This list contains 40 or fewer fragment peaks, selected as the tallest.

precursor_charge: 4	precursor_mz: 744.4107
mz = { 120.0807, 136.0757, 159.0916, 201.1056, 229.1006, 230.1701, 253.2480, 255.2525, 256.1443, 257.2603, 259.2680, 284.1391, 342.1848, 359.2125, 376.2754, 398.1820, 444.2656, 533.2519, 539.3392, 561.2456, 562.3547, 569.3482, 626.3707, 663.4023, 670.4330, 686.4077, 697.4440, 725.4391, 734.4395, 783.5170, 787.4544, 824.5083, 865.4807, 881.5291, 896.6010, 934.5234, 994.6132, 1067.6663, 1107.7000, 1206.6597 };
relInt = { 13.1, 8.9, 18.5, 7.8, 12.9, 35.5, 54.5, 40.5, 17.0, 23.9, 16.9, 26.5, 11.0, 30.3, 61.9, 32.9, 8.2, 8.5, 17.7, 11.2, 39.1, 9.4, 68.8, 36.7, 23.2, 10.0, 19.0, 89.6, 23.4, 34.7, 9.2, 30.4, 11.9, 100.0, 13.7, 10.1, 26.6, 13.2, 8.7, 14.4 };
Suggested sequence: [+229.1629]-EPIGVVGLITPWNYPMLMATWK[+229.1629] [0.99]
PTMs: a TMT 6/10/11-plex tag on the N-terminus and a TMT 6/10/11-plex tag on K22; Calculated monoisotopic mass: 2973.6266 Da; Explained intensity: 72%; Bond coverage: 14 of 21; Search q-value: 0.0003; Protein's organism: Pisum sativum; Neutral mass: 2973.614 Da; Stretches of unproven order: P2-I3, T10-Y14, P15-L17
Peak assignments: 376.28 [y1], 562.35 [y2], 663.40 [y3], 734.44 [y4], 865.48 [y5], 1206.66 [y8], 359.21 [b1], 569.35 [b3], 626.37 [b4], 725.44 [b5], 824.51 [b6], 881.53 [b7], 994.61 [b8], 1107.70 [b9], 697.44 [a5], 201.11 [int. PM-CO], 229.10 [int. PM], 256.14 [int. PW-CO], 284.14 [int. PW], 342.18 [int. PML], 398.18 [int. PWN], 561.25 [int. PWNY], 136.08 [imm Y], 159.09 [imm W], 230.17 [whole tag]
Further peaks fit a co-eluting peptide: [+229.1629]-VDILLLGGGMVFTFYK[+229.1629]/3 at m/z 744.44, with 444.27 [b2], 539.34 [y2], 670.43 [b4], 686.41 [y3], 783.52 [b5], 787.45 [y4], 896.60 [b6], 934.52 [y5], 1067.67 [b9]

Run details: The biological source of the sample is Lathyrus oleraceus subsp. oleraceus. Sample conditions: material: seed protein isolate. Protease used: trypsin. What were the spectra measured on? Q Exactive.